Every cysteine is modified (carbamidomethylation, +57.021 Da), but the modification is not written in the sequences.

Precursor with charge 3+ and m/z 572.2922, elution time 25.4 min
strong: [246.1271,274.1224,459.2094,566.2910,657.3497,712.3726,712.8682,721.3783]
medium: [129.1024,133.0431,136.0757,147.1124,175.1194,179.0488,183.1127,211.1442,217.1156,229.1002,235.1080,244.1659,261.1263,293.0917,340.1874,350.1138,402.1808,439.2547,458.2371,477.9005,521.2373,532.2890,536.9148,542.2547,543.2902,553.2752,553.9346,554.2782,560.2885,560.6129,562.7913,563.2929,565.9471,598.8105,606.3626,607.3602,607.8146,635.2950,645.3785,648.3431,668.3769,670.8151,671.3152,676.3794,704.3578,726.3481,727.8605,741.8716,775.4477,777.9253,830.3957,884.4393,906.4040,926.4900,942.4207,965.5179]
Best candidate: CLQVENEHVLKSMK
Match probability: 99%
Could also be: none close
Modified residues: only the fixed ones
Explained intensity: 51%
Residues the ladder does not order: N6-V9, L10-M13
Peak assignments:
- 147.1124: y1 +K
- 606.3626: y5
- 543.2902: y9(2+)
- 607.8146: y10(2+) +E
- 657.3497: y11(2+) +V
- 721.3783: y12(2+) +Q
- 777.9253: y13(2+) +L
- 274.1224: b2 +CL
- 402.1808: b3 +Q
- 129.1024: y1-18
- 261.1263: y2-17
- 598.8105: y10-18(2+)
- 648.3431: y11-18(2+)
- 712.3726: y12-18(2+)
- 712.8682: y12-17(2+)
- 133.0431: a1
- 246.1271: a2
- 566.2910: p-18(3+)

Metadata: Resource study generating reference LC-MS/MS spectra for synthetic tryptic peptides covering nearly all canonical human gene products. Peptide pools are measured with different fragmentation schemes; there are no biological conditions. The sample: run type: standard. Spectra were acquired by HCD fragmentation. The sample consists of synthetic peptides.